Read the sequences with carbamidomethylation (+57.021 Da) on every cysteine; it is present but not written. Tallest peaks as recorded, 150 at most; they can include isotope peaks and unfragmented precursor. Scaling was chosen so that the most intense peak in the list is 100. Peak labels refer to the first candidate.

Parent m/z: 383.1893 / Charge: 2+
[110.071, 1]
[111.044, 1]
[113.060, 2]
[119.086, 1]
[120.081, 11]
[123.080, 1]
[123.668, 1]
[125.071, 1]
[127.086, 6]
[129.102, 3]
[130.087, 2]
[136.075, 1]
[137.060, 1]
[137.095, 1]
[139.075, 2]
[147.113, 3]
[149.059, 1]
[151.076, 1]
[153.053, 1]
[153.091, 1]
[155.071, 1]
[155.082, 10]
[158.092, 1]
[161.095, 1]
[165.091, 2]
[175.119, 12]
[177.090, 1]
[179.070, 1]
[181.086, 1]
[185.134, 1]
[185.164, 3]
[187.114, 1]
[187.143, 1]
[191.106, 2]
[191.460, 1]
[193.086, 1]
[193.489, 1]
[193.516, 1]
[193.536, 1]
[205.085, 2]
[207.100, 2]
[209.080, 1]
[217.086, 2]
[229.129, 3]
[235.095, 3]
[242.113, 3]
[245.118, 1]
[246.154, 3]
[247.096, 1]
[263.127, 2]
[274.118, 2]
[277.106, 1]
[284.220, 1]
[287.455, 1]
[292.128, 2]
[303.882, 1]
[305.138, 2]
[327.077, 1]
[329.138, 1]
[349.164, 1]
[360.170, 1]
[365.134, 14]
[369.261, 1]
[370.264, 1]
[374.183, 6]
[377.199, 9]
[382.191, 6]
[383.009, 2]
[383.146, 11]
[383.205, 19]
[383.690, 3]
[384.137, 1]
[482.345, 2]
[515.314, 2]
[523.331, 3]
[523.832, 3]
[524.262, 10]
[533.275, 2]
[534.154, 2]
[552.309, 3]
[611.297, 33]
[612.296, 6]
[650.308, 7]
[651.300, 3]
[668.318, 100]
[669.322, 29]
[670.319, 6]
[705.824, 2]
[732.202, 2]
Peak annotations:
m/z 175.12: y1
m/z 246.15: y2
m/z 377.20: y3
m/z 524.26: y4
m/z 611.30: y5
m/z 668.32: y6
m/z 155.08: b2
m/z 242.11: b3
m/z 158.09: y1-NH3
m/z 229.13: y2-NH3
m/z 360.17: y3-NH3
m/z 650.31: y6-H2O
m/z 127.09: a2
m/z 374.18: prec-H2O++
m/z 274.12: int. GSF-H2O
m/z 292.13: int. GSF
m/z 120.08: immonium F
m/z 612.30: y5 isotope
m/z 669.32: y6 isotope
m/z 670.32: y6 2nd isotope
Candidates, best first:
* PGSFMAR 0.99
Mods: none | Chemical formula: C33H52N10O9S | Calculated mass: 764.3639 Da | Precursor error: +0.1 ppm | Bond coverage: 6 of 6 | From protein: GAS2-like protein 1 (GAS2L1, Q99501)

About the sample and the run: The sample was obtained from Homo sapiens. These are HCD spectra.